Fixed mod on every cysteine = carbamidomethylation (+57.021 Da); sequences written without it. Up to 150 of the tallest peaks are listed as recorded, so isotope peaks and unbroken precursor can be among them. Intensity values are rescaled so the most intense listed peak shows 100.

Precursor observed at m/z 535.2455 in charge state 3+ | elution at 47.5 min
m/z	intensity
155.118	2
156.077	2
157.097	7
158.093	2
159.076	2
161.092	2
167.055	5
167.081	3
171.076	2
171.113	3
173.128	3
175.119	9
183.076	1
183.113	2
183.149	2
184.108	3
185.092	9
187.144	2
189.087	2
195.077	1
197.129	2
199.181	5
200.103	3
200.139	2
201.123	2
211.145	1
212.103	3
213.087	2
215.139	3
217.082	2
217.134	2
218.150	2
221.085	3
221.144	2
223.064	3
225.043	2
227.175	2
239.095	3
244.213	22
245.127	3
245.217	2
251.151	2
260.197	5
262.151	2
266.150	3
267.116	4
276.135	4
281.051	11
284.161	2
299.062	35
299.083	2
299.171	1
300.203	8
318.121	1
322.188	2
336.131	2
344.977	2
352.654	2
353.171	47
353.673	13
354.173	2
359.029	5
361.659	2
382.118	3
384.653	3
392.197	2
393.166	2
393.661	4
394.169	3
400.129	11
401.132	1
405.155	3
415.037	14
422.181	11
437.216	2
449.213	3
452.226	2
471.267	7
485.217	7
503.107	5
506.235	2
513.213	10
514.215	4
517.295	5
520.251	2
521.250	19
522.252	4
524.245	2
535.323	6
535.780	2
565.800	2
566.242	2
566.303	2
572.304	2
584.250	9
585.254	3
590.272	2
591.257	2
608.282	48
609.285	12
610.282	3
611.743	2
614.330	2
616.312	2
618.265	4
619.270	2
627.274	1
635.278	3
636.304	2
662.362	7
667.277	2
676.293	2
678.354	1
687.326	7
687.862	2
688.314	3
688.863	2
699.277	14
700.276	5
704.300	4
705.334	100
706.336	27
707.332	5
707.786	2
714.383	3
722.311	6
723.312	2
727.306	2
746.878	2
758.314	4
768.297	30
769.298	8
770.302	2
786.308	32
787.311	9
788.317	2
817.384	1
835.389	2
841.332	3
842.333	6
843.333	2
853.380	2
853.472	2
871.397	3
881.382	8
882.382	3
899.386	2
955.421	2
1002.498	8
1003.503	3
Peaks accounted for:
175.119,y1 +R
262.151,y2 +S
422.181,y3 +C
521.250,y4 +V
608.282,y5 +S
705.334,y6 +P
353.171,y6^2
400.129,b3 +M[Oxidation]DH
513.213,b4 +L
584.250,b5 +A
699.277,b6 +D
786.308,b7 +S
393.661,b7^2
899.386,b8 +I
158.093,y1-NH3
245.127,y2-NH3
405.155,y3-NH3
590.272,y5-H2O
591.257,y5-NH3
687.326,y6-H2O
688.314,y6-NH3
336.131,b3-CH4SO
382.118,b3-H2O
449.213,b4-CH4SO
520.251,b5-CH4SO
566.242,b5-H2O
635.278,b6-CH4SO
722.311,b7-CH4SO
768.297,b7-H2O
384.653,b7-H2O^2
835.389,b8-CH4SO
881.382,b8-H2O
485.217,a4
758.314,a7
871.397,a8
157.097,internal-PS-CO
167.081,internal-PS-H2O
173.128,internal-SI-CO
183.113,internal-SI-H2O
183.149,internal-IP-CO
185.092,internal-PS
201.123,internal-SI
211.145,internal-IP
251.151,internal-HL
266.150,internal-PSV-H2O
284.161,internal-PSV
322.188,internal-HLA
437.216,internal-DHLA
353.673,y6^2 13C
354.173,y6^2 13C2
401.132,b3 13C
514.215,b4 13C
522.252,y4 13C
585.254,b5 13C
609.285,y5 13C
700.276,b6 13C
706.336,y6 13C
723.312,b7-CH4SO 13C
769.298,b7-H2O 13C
770.302,b7-H2O 13C2
787.311,b7 13C
788.317,b7 13C2
882.382,b8-H2O 13C
Best candidate: M[Oxidation]DHLADSIPSVCSR, probability 0.99
Mods: oxidation on M1
Calculated mass: 1602.7130 Da
Protein: Uncharacterized protein (EHI_059830, C4M342)
Protein positions: 290-303
Protein's organism: Entamoeba histolytica
Observed mass: 1602.715 Da
Order taken from the database: M1-H3

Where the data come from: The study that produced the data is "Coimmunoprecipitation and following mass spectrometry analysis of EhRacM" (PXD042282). Sample from Entamoeba histolytica HM-1:IMSS. Sample conditions: strain: HM-1:IMSS; material: trophozoites; genotype: HA-EhRacM overexpression; treatment: DSP crosslinking; medium: BIS medium; extract: anti-HA co-immunoprecipitation eluate. The proteins had been digested by trypsin. The peptides were measured on Orbitrap Fusion Lumos.